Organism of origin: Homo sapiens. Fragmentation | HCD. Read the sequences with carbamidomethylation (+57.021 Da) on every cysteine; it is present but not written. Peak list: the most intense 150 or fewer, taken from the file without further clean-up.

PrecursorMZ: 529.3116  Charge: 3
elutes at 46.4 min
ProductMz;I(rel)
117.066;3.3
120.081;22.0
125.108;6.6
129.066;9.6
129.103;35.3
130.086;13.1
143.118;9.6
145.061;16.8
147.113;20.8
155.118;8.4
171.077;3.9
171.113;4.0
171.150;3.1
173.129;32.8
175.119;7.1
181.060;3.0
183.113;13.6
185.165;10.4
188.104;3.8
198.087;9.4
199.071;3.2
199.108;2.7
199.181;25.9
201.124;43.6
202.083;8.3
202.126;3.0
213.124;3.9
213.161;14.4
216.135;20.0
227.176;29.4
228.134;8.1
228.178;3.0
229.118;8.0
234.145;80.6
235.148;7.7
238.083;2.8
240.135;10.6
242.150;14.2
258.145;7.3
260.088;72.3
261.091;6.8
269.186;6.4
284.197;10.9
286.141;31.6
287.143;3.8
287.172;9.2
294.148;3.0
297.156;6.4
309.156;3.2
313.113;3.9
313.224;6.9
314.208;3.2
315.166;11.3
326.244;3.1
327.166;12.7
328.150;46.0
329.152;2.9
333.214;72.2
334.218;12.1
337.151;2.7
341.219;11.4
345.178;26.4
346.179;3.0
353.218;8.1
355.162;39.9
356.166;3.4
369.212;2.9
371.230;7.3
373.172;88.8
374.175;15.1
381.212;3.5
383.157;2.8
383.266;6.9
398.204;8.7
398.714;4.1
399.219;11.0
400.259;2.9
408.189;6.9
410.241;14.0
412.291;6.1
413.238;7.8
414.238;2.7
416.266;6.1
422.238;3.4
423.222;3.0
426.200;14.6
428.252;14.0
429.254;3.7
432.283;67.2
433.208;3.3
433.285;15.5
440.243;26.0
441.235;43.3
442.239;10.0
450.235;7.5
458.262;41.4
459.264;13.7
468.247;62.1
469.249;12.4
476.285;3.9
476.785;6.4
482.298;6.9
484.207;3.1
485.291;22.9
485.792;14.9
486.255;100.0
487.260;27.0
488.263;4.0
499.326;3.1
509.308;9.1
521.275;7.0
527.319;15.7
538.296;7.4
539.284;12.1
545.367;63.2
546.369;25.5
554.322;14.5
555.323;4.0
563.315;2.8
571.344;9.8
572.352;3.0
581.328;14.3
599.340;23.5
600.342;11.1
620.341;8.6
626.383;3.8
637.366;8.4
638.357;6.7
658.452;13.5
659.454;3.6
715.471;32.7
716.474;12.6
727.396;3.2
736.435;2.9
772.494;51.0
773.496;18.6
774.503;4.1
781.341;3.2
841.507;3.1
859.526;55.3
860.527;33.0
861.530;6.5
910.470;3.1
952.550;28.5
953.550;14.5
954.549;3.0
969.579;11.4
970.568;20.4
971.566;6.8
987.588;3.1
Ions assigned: internal-SG-CO 117.066; y1-H2O 129.103; y1-NH3 130.086; internal-GL-CO 143.118; internal-SG 145.061; y1 147.113; internal-GL 171.113; a2 173.129; b2-H2O 183.113; internal-LV-CO 185.165; internal-LL-CO 199.181; b2 201.124; internal-SGG 202.083; b2 M+1 202.126; internal-LV 213.161; y2-H2O 216.135; internal-LL 227.176; internal-GGL 228.134; internal-LL M+1 228.178; internal-DL 229.118; y2 234.145; y2 M+1 235.148; b3-H2O 240.135; internal-LQ 242.150; b3 258.145; internal-SGD 260.088; internal-SGD M+1 261.091; internal-GLL 284.197; internal-GDL 286.141; internal-GDL M+1 287.143; internal-SGGL 315.166; internal-LLV 326.244; y3 333.214; y3 M+1 334.218; internal-GGLL 341.219; a4 345.178; a4 M+1 346.179; b4-H2O 355.162; b4-H2O M+1 356.166; b4 373.172; b4 M+1 374.175; internal-GLLV 383.266; y4 432.283; y4 M+1 433.285; a5 458.262; a5 M+1 459.264; b5-H2O 468.247; b5-H2O M+1 469.249; y10-H2O^2 485.291; y10-H2O^2 M+1 485.792; b5 486.255; b5 M+1 487.260; b5 M+2 488.263; y5 545.367; y5 M+1 546.369; a6 571.344; a6 M+1 572.352; b6-H2O 581.328; b6 599.340; b6 M+1 600.342; y6 658.452; y6 M+1 659.454; y7 715.471; y7 M+1 716.474; b7 727.396; y8 772.494; y8 M+1 773.496; y8 M+2 774.503; y9-H2O 841.507; y9 859.526; y9 M+1 860.527; y9 M+2 861.530; b10-H2O 910.470; y10-H2O 969.579; y10 987.588
Candidates, best first:
1) LSGDLLQSGGLLVVSK, 99%
Chemical formula: C70H124N18O23
Calculated mass: 1584.9087 Da
Intensity explained: 73%
Backbone bonds with an ion: 14 of 15
Protein match: Prostamide/prostaglandin F synthase (PRXL2B, Q8TBF2)
Residues: 138-153
Precursor neutral mass: 1584.913 Da
Stretches of unproven order: L1-S2